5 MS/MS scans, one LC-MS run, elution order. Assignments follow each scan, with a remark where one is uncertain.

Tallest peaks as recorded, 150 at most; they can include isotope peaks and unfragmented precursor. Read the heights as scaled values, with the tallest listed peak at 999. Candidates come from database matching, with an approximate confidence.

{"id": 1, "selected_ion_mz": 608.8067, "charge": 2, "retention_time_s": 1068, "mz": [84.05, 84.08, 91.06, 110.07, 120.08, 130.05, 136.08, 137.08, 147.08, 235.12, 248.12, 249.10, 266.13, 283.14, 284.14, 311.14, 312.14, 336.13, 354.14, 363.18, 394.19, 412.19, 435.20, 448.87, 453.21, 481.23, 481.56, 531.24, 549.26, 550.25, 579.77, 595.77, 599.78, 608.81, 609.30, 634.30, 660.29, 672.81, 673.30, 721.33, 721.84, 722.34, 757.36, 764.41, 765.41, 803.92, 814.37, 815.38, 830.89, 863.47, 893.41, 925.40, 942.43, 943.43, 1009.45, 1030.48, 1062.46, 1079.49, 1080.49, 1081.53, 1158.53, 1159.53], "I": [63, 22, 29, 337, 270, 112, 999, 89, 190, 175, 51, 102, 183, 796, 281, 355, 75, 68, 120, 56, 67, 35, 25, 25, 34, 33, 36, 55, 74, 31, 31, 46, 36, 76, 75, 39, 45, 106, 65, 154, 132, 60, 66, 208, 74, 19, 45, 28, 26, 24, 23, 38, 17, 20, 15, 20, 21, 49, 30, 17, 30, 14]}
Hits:
1) ESHVPYRNSK (confidence 60%)
Ions assigned:
136.08	immonium Y
110.07	immonium H
764.41	y6
354.14	b3
137.08	immonium Y+i
608.81	precursor^2
765.41	y6+i
336.13	b3-18
84.05	immonium E-18
453.21	b4
435.20	b4-18
863.47	y7
84.08	immonium K-17

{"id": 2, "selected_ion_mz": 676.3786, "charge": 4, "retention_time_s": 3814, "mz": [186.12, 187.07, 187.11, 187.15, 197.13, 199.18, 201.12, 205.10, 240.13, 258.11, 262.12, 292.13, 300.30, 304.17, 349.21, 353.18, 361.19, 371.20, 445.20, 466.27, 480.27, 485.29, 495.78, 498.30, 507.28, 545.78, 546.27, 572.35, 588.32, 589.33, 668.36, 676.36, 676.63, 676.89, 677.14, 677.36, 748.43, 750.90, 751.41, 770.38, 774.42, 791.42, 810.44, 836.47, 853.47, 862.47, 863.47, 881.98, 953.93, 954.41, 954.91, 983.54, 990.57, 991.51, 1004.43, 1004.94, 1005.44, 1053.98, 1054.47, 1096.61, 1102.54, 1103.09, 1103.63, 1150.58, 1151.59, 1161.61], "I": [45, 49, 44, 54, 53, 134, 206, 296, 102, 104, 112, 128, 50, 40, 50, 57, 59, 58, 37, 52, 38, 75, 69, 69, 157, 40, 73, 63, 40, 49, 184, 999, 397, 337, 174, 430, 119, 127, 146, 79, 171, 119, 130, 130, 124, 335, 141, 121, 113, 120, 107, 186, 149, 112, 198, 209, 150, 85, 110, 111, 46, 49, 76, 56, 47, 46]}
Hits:
1) KQQLLESLSKETDVLKNQLSATTK (confidence 90%)
PTMs: none; Bond coverage: 10 of 23; Species: Mus musculus
Ions assigned:
862.47	y8
774.42	y14^2
507.28	y5
990.57	y9
751.41	b13^2+i
863.47	y8+i
810.44	b7-17
750.90	b13^2
881.98	y16^2
748.43	y7
791.42	b14-18^2
240.13	b2-17
1103.63	y10
495.78	y9^2
498.30	b4
349.21	y3
1103.09	y20^2
588.32	y16^3

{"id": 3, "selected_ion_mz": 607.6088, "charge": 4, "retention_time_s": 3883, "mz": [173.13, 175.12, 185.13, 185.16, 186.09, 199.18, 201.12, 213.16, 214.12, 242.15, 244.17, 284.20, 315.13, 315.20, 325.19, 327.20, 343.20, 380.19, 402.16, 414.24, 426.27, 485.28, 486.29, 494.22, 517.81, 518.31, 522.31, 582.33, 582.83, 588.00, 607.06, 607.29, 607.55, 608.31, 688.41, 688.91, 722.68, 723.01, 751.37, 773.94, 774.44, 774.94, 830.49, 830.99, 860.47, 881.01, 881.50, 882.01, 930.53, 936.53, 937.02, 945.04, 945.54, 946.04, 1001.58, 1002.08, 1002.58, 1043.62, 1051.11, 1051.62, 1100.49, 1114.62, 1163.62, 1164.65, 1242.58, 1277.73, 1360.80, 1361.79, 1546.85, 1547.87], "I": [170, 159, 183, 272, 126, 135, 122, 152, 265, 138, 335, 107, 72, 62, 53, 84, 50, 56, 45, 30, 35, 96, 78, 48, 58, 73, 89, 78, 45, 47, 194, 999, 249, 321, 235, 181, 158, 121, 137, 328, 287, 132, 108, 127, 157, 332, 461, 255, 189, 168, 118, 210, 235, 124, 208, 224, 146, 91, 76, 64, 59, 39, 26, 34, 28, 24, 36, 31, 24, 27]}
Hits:
1) AAALVLQTIWGYKELRKPLEK (confidence 90%)
PTMs: none; Bond coverage: 8 of 20; Species: Mus musculus
Ions assigned:
881.50	y14^2+i
881.01	y14^2
773.94	y12^2
774.44	y12^2+i
214.12	b3
882.01	y14^2+2i
945.54	y15^2+i
1002.08	y16^2+i
945.04	y15^2
1001.58	y16^2
936.53	y15-17^2
1002.58	y16^2+2i
774.94	y12^2+2i
830.99	y13^2+i
946.04	y15^2+2i
937.02	y15-17^2+i
830.49	y13^2
284.20	internal-ALV
327.20	b4
1051.11	y17^2
1051.62	y17^2+i
325.19	internal-LQT-18
343.20	internal-LQT
1360.80	y11
426.27	b5
1361.79	y11+i

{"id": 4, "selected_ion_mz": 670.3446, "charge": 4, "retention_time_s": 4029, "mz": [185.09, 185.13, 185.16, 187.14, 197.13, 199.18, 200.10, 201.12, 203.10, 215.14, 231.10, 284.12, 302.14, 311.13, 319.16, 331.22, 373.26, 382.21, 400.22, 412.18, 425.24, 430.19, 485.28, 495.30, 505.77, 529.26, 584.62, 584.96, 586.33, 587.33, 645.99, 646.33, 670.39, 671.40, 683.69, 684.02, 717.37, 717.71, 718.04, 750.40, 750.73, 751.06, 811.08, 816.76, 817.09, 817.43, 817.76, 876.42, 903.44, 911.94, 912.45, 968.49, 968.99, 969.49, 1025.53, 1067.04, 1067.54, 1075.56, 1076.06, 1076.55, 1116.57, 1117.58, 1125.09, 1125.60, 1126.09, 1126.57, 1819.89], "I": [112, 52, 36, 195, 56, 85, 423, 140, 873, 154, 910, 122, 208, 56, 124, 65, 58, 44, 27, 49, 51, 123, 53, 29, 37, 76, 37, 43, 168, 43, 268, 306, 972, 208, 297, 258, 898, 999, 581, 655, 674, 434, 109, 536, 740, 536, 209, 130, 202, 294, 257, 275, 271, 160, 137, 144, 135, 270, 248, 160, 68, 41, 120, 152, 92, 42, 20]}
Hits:
1) TEAQVTLLAEQGDRLYGLEMERR (confidence 90%)
PTMs: none; Bond coverage: 9 of 22
Ions assigned:
717.71	y18^3+i
231.10	b2
717.37	y18^3
203.10	a2
817.09	y21^3+i
750.73	y19^3+i
750.40	y19^3
718.04	y18^3+2i
816.76	y21^3
817.43	y21^3+2i
751.06	y19^3+2i
200.10	internal-AQ
646.33	y16^3+i
683.69	y17^3
911.94	y15^2
968.49	y16^2
968.99	y16^2+i
1075.56	y18^2
645.99	y16^3
684.02	y17^3+i
912.45	y15^2+i
1076.06	y18^2+i
817.76	y21^3+3i
302.14	b3
903.44	y15-17^2
187.14	internal-TL-28
969.49	y16^2+2i
1076.55	y18^2+2i
215.14	internal-TL
1125.60	y19^2+i
1067.04	y18-17^2
201.12	internal-VT
1067.54	y18-17^2+i
876.42	y14^2
430.19	b4
284.12	b3-18
1125.09	y19^2
1126.09	y19^2+2i
529.26	b5
1116.57	y19-17^2
331.22	y2
197.13	internal-TL-18
185.13	internal-LA
412.18	b4-18
584.96	y14^3+i
584.62	y14^3
400.22	internal-AQVT

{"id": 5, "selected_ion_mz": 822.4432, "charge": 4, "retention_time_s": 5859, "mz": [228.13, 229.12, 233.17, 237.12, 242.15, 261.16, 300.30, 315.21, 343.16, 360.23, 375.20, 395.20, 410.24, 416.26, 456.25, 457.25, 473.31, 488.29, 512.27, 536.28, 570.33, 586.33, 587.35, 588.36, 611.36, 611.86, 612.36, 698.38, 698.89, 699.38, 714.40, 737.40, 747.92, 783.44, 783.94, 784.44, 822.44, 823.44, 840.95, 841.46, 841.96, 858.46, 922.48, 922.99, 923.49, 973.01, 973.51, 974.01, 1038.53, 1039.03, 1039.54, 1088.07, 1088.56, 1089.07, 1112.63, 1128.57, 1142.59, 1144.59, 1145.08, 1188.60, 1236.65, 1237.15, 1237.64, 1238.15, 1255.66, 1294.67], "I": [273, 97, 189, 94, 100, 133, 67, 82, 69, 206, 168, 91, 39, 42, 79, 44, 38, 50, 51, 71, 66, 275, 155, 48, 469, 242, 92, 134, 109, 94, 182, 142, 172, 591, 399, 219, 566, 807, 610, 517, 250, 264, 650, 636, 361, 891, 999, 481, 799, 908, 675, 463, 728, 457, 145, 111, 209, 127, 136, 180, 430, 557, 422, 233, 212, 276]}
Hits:
1) IVFLNIDPSIVMTYDAVQNVHSVWTLRR (confidence 90%)
PTMs: none; Bond coverage: 13 of 27; Species: Mus musculus
Ions assigned:
973.51	y16^2+i
1039.03	y17^2+i
973.01	y16^2
1038.53	y17^2
1088.56	y18^2+i
1039.54	y17^2+2i
922.48	y15^2
922.99	y15^2+i
840.95	y14^2
783.44	y13^2
822.44	precursor^4
1237.15	y21^2+i
841.46	y14^2+i
974.01	y16^2+2i
1088.07	y18^2
1089.07	y18^2+2i
1236.65	y21^2
1237.64	y21^2+2i
783.94	y13^2+i
923.49	y15^2+2i
228.13	internal-LN
841.96	y14^2+2i
1238.15	y21^2+3i
784.44	y13^2+2i
360.23	b3
233.17	internal-FL-28
714.40	y5-17
747.92	y12^2
375.20	internal-FLN
587.35	b5
1112.63	b10
1145.08	y19^2+i
698.38	y11^2
261.16	internal-FL
1144.59	y19^2
698.89	y11^2+i
229.12	internal-ID
456.25	internal-LNID
343.16	internal-NID
570.33	b5-17
488.29	internal-FLNI
588.36	b5+i
457.25	internal-LNID+i
473.31	b4

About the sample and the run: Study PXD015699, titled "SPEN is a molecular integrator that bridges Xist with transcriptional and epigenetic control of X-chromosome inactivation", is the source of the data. Sample species: Mus musculus. Experimental condition: material: nuclear extract; extract: GFP-trap immunoprecipitate. Proteins were subjected to digestion with trypsin. MS/MS on Q Exactive HF-X, fragmentation by HCD.